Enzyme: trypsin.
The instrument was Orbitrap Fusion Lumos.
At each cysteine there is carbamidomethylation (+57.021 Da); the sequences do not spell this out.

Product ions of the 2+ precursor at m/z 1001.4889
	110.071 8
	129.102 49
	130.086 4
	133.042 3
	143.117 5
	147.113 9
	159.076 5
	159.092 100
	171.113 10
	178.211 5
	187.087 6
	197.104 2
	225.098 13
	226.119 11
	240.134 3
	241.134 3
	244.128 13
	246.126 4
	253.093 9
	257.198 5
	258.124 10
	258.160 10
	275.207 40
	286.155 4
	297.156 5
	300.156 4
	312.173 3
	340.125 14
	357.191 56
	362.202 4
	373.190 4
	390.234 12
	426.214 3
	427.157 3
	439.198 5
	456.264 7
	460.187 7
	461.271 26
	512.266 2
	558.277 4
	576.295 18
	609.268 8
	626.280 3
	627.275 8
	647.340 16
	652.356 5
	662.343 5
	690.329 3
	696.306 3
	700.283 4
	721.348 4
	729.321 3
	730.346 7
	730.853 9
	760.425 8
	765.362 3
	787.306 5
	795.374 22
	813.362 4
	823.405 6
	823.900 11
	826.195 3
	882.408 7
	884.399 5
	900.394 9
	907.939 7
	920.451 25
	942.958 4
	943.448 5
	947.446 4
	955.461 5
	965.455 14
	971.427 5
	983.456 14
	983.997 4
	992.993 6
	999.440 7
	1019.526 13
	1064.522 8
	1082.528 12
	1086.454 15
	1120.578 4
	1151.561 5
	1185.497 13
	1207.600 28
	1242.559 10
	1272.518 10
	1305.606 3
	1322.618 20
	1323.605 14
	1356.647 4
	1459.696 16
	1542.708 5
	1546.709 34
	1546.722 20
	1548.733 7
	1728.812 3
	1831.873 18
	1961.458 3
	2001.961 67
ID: VAWVSHDSTVCLADADKK (99%)
PTMs: only the fixed ones
Error: +0.3 ppm
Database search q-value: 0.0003
Ion assignments: y1+ = 147.113; y2+ = 275.207; y3+ = 390.234; y4+ = 461.271; y5+ = 576.295; y6+ = 647.340; y7+ = 760.425; y8+ = 920.451; y9+ = 1019.526; y10+ = 1120.578; y11+ = 1207.600; y12+ = 1322.618; y13+ = 1459.696; y13++ = 730.346; y14+ = 1546.722; y15++ = 823.405; y16+ = 1831.873; b2+ = 171.113; b3+ = 357.191; b4+ = 456.264; b7+ = 795.374; b8+ = 882.408; b9+ = 983.456; b10+ = 1082.528; b11+ = 1242.559; y1-H2O+ = 129.102; y1-NH3+ = 130.086; y2-H2O+ = 257.198; y12-NH3+ = 1305.606; y13-H2O++ = 721.348; y14-NH3++ = 765.362; y16-NH3++ = 907.939; y17-H2O++ = 942.958; y17-NH3++ = 943.448; b6-H2O+ = 662.343; b9-H2O+ = 965.455; b10-H2O+ = 1064.522; a2+ = 143.117; a9+ = 955.461; p-NH3++ = 992.993; p+ = 2001.961; internal-SH-CO = 197.104; internal-SH = 225.098; internal-DK = 244.128; internal-HD = 253.093; internal-AW = 258.124; internal-WV-CO = 258.160; internal-WV = 286.155; internal-LAD = 300.156; internal-SHD = 340.125; internal-WVS = 373.190; internal-SHDS = 427.157; internal-CLAD = 460.187; imm. H = 110.071; imm. C(cam) = 133.042; imm. W = 159.092; y13++ isotope = 730.853; y15++ isotope = 823.900